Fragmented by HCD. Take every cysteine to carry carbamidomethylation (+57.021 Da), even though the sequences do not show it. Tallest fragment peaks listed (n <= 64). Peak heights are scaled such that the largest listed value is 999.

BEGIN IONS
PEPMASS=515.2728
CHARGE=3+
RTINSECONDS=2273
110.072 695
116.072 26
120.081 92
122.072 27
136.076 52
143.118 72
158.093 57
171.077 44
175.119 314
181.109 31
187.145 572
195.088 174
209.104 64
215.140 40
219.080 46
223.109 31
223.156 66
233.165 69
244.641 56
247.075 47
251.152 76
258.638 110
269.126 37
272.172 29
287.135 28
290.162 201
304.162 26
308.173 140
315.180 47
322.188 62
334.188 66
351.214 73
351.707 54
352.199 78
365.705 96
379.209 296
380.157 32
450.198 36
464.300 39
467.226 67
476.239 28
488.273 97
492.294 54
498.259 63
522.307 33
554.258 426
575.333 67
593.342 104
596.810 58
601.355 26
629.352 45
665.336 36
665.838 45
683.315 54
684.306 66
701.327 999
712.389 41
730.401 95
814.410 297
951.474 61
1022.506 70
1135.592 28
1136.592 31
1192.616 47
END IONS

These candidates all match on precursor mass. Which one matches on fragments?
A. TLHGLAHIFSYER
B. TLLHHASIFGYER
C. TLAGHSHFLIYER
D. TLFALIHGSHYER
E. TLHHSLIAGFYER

A, peptide TLHGLAHIFSYER. How many b and y ions does each candidate match? 19 for A, 5 for B, 5 for C, 5 for D and 8 for E.

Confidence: 99%
Fragment annotation: y1 +R = 175.119, y2 +E = 304.162, y3 +Y = 467.226, y4 +S = 554.258, y5 +F = 701.327, y6 +I = 814.410, y7 +H = 951.474, y7++ = 476.239, y8 +A = 1022.506, y9 +L = 1135.592, y10 +G = 1192.616, y10++ = 596.810, y11++ +H = 665.336, b2 +TL = 215.140, b3 +H = 352.199, b5 +GL = 522.307, b6 +A = 593.342, b7 +H = 730.401, b7++ = 365.705, y1-NH3 = 158.093, y2-NH3 = 287.135, y3-NH3 = 450.198, y5-H2O = 683.315, y5-NH3 = 684.306, b3-H2O = 334.188, b6-H2O = 575.333, b7-H2O = 712.389, a2 = 187.145, int AH-CO = 181.109, int HG = 195.088, int AH = 209.104, int LH-CO = 223.156, int LH = 251.152, int LHG = 308.173, int LAH = 322.188, int HGLA = 379.209, imm H = 110.072, imm F = 120.081, imm Y = 136.076, y11++ M+1 = 665.838, y9 M+1 = 1136.592